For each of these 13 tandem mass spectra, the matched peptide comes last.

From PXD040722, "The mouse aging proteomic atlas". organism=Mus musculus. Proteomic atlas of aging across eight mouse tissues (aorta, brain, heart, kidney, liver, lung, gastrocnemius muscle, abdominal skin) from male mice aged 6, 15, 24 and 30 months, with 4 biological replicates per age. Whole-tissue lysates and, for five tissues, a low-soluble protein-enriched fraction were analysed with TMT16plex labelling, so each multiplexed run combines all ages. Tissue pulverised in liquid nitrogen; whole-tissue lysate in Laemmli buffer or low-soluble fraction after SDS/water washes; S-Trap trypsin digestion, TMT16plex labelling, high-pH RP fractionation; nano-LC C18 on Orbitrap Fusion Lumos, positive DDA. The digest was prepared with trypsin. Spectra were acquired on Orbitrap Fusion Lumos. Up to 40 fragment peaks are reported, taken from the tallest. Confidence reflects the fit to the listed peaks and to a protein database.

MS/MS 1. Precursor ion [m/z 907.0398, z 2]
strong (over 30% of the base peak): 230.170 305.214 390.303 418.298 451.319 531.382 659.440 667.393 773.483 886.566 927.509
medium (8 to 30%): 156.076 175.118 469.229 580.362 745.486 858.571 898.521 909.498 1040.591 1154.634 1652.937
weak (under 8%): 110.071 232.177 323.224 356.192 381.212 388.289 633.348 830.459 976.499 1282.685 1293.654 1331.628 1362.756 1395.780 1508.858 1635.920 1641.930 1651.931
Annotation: y1 +K(+304.21) 451.319, y2 +E 580.362, y3 +S 667.393, y4 +Y 830.459, y5 +P 927.509, y6 +L 1040.591, y7 +N 1154.634, y8 +Q 1282.685, y9 +L 1395.780, b1 +(+304.21)-L 418.298, b2 +L 531.382, b3 +Q 659.440, b4 +N 773.483, b5 +L 886.566, b9 1362.756, y5-H2O 909.498, a1 390.303, a4 745.486, a5 858.571, prec-NH3++ 898.521, internal LQN 356.192, cleaved tag 305.214
Leading candidate: (+304.21)-LLQNLPYSEK(+304.21) (0.99)
Share of listed intensity explained: 79%

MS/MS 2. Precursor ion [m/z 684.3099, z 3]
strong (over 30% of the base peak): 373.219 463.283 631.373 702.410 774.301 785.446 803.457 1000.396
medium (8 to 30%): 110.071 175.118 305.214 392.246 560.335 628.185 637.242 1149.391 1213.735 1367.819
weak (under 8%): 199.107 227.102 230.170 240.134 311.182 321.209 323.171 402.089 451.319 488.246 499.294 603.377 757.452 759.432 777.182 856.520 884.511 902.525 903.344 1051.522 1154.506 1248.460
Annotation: y1 +R 175.118, y3 +PT 373.219, y4 +D 488.246, y5 +C[+45.9877] 637.242, y6 +H 774.301, y7 +E 903.344, y8 +P 1000.396, y9 +C[+45.9877] 1149.391, y10 +V 1248.460, b1 +[+304.2071]-S 392.246, b2 +A 463.283, b3 +P 560.335, b4 +A 631.373, b5 +A 702.410, b6 +T 803.457, b7 +V 902.525, b8 +C[+45.9877] 1051.522, b6-H2O 785.446, b7-H2O 884.511, a4 603.377, internal PT 199.107, internal PE 227.102, internal APA 240.134, internal HC[+45.9877]D 402.089, internal PEHC[+45.9877]D 628.185, H immonium 110.071, cleaved tag 305.214
Leading candidate: [+304.2071]-SAPAATVC[+45.9877]PEHC[+45.9877]DPTR (0.90)

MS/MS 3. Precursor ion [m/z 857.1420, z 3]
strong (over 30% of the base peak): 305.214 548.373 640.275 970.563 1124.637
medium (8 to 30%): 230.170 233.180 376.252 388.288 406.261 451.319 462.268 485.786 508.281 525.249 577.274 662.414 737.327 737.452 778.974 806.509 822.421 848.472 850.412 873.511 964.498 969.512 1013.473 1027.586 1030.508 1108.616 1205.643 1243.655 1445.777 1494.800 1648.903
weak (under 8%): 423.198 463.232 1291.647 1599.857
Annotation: y1 +K[+304.2071] 451.319, y2 +P 548.373, y3 +N 662.414, y5 +PN 873.511, y6 +P 970.563, y6++ 485.786, y7 +G 1027.586, y8 +P 1124.637, y9++ +K[+304.2071] 778.974, b1 +[+304.2071]-A 376.252, b2 +C[+45.9877] 525.249, b3 +D 640.275, b4 +P 737.327, b5 +I 850.412, b6 +Y 1013.473, b7 +K[+304.2071] 1445.777, b9 +PG 1599.857, a5 822.421, internal PPNN 423.198, internal PGPPN 463.232, internal PGPPNN 577.274, internal PIYK[+304.2071] 806.509, cleaved tag 305.214
Leading candidate: [+304.2071]-AC[+45.9877]DPIYK[+304.2071]PGPPNNPK[+304.2071] (0.90)

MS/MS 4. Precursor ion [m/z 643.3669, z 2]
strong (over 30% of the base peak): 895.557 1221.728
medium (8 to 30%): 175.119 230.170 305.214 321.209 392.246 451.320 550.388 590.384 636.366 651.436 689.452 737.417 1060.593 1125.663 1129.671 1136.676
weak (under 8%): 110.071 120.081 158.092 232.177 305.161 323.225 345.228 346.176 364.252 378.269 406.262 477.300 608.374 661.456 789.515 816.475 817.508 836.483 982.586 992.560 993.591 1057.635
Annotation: y1 +R 175.119, b1 +(+304.21)-T 406.262, b2 +A 477.300, b3 +L 590.384, b4 +V 689.452, b5 +Q 817.508, y1-NH3 158.092, y2-NH3 305.161, y7-CH4SO 816.475, a1 378.269, a4 661.456, a5 789.515, F immonium 120.081, cleaved tag 305.214
Leading candidate: (+304.21)-TALVQM(+15.99)FR (0.90)
Share of listed intensity explained: 20%

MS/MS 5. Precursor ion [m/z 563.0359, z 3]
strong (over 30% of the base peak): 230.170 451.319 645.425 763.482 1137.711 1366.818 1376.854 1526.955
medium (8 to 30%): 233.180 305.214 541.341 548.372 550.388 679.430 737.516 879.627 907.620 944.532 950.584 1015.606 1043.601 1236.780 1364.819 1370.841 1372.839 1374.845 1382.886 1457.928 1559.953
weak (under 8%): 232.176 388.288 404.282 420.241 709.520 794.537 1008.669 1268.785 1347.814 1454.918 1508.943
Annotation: y1 +K(+304.21) 451.319, y2 +V 550.388, y3 +E 679.430, y6 +GLT 950.584, b1 +(+304.21)-K(+304.21) 737.516, b2 +G 794.537, b3 +L 907.620, b4 +T 1008.669, b5 +E 1137.711, b6 +V 1236.780, a1 709.520, a3 879.627, cleaved tag 305.214
Leading candidate: (+304.21)-K(+304.21)GLTEVK(+304.21) (0.99)
Share of listed intensity explained: 28%

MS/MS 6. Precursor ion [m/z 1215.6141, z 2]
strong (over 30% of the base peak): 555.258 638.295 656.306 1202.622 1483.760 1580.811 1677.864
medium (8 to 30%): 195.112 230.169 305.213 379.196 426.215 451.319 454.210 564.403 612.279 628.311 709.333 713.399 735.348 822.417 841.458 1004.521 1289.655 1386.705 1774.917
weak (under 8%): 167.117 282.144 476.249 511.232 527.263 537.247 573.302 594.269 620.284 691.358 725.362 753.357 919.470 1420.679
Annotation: y1 +K[+304.2071] 451.319, y2 +L 564.403, y3 +C[+45.9877] 713.399, y4 +Q 841.458, y5 +Y 1004.521, y7 +PT 1202.622, y8 +S 1289.655, y9 +P 1386.705, y10 +P 1483.760, y11 +P 1580.811, y12 +P 1677.864, y13 +P 1774.917, b1 +[+304.2071]-C[+45.9877] 454.210, b2 +T 555.258, b3 +T 656.306, b4 +P 753.357, b2-H2O 537.247, b3-H2O 638.295, b4-H2O 735.348, a1 426.215, a2 527.263, a3 628.311, a4 725.362, internal PP-CO 167.117, internal PP 195.112, internal PPS 282.144, internal PPPS 379.196, internal PPPPS 476.249, internal PPPPPS 573.302, cleaved tag 305.213
Leading candidate: [+304.2071]-C[+45.9877]TTPPPPPSPTYQC[+45.9877]LK[+304.2071] (0.90)

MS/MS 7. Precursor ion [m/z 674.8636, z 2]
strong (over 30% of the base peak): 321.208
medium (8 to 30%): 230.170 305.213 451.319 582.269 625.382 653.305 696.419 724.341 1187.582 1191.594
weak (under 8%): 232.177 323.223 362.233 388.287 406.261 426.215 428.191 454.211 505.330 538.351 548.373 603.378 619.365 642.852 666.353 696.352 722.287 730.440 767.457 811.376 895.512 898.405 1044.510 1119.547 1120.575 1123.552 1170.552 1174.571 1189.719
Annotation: y1 +K[+304.2071] 451.319, y2 +S 538.351, y3 +S 625.382, y4 +A 696.419, y5 +A 767.457, y6 +Q 895.512, b1 +[+304.2071]-C[+45.9877] 454.211, b2 +Q 582.269, b3 +A 653.305, b4 +A 724.341, b5 +S 811.376, b6 +S 898.405, a1 426.215, a4 696.352, prec-NH3++ 666.353, cleaved tag 305.213
Leading candidate: [+304.2071]-C[+45.9877]QAASSK[+304.2071] (0.90)

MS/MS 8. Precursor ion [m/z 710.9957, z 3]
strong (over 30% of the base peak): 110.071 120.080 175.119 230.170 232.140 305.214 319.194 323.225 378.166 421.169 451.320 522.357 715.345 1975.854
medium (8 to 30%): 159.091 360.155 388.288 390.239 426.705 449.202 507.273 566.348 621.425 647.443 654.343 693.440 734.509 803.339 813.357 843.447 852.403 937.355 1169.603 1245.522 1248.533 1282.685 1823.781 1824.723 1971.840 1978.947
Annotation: y1 +R 175.119, y2 +G 232.140, y4++ +K[+304.2071]D 390.239, b2 +[+304.2071]-SD 507.273, b3 +F 654.343, b4 +C[+45.9877] 803.339, F immonium 120.080, W immonium 159.091, cleaved tag 305.214
Leading candidate: [+304.2071]-SDFC[+45.9877]WC[+45.9877]VDK[+304.2071]DGR (0.90)

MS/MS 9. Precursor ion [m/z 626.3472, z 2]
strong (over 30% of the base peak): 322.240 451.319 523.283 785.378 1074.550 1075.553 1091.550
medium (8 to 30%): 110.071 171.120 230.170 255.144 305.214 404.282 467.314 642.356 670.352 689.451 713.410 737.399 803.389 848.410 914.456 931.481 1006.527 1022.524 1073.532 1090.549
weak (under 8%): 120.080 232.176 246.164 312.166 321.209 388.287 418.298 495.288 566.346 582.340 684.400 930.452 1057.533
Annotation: y8 848.410, b1 +[+304.2071]-V 404.282, b4 +LC[+45.9877]A 737.399, y2-NH3 255.144, y3-NH3 312.166, cleaved tag 305.214
Leading candidate: [+304.2071]-VLC[+45.9877]AVSGPR (0.90)

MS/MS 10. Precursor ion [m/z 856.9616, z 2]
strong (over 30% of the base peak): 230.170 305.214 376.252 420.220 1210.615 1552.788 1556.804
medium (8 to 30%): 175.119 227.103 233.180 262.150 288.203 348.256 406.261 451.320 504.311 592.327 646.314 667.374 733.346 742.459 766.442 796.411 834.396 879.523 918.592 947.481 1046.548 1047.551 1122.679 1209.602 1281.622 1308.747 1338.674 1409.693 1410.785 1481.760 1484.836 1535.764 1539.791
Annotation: y1 +R 175.119, y2 +S 262.150, y4 +AS 420.220, y6 +PE 646.314, y7 +S 733.346, y8 +T 834.396, y9 +L 947.481, y10 +V 1046.548, y11 +Y 1209.602, b1 +(+304.21)-A 376.252, b2 +Q 504.311, b3 +Y 667.374, b4 +V 766.442, b5 +L 879.523, a1 348.256, cleaved tag 305.214
Leading candidate: (+304.21)-AQYVLTSPEASSR (0.99)
Share of listed intensity explained: 37%

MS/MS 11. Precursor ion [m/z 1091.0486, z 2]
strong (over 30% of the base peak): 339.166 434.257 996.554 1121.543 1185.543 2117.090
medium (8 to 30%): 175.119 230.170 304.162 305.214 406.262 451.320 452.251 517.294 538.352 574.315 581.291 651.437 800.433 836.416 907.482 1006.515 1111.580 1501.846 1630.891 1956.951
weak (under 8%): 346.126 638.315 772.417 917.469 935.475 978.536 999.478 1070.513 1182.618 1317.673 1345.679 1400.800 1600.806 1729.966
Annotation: y1 +K[+304.2071] 451.320, y2 +S 538.352, y3 +L 651.437, y4 +C[+45.9877] 800.433, y6 +PV 996.554, y7 +D 1111.580, y8 +A 1182.618, y9 +Y 1345.679, y12 +GPT 1600.806, b1 +[+304.2071]-E 434.257, b2 +M[+15.9949] 581.291, b3 +G 638.315, b5 +PT 836.416, b6 +Y 999.478, b7 +A 1070.513, b8 +D 1185.543, y6-H2O 978.536, b2-CH4SO 517.294, b3-CH4SO 574.315, b5-CH4SO 772.417, b6-CH4SO 935.475, b7-CH4SO 1006.515, b8-CH4SO 1121.543, b10-CH4SO 1317.673, a1 406.262, internal PVC[+45.9877] 346.126, cleaved tag 305.214
Leading candidate: [+304.2071]-EM[+15.9949]GPTYADPVC[+45.9877]LSK[+304.2071] (0.90)

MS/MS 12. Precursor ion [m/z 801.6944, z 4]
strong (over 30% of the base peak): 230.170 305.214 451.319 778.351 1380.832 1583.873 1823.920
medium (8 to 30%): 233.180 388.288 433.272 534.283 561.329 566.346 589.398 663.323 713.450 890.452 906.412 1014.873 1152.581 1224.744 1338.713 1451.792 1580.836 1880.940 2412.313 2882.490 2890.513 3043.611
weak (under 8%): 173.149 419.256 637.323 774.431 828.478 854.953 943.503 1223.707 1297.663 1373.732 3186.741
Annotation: y1 +K(+304.21) 451.319, y2 +D 566.346, y5 +K(+304.21)PE 1224.744, y7 +GV 1380.832, b1 +(+304.21)-N 419.256, b2 +D 534.283, b3 +E 663.323, b4 +D 778.351, b5 +Q 906.412, b6 +K(+304.21) 1338.713, b7 +I 1451.792, b8 +E 1580.836, b9++ +Q 854.953, b10 +D 1823.920, b11 +G 1880.940, b13 +VK(+304.21) 2412.313, y4-H2O 774.431, internal GVK(+304.21) 589.398, cleaved tag 305.214
Leading candidate: (+304.21)-NDEDQK(+304.21)IEQDGVK(+304.21)PEDK(+304.21) (0.99)
Share of listed intensity explained: 50%

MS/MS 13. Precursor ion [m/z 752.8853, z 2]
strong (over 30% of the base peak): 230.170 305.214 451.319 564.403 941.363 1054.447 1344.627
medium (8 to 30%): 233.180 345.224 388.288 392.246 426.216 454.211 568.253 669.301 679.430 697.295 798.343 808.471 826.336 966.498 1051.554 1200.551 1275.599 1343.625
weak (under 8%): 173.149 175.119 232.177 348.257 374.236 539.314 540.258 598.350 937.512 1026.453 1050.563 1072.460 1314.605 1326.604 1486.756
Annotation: y1 +K[+304.2071] 451.319, y2 +L 564.403, y3 +D 679.430, y4 +E 808.471, y5 +E 937.512, y6 +N 1051.554, b1 +[+304.2071]-C[+45.9877] 454.211, b2 +N 568.253, b3 +E 697.295, b4 +E 826.336, b5 +D 941.363, b6 +L 1054.447, a1 426.216, a2 540.258, a3 669.301, a4 798.343, a6 1026.453, cleaved tag 305.214
Leading candidate: [+304.2071]-C[+45.9877]NEEDLK[+304.2071] (0.90)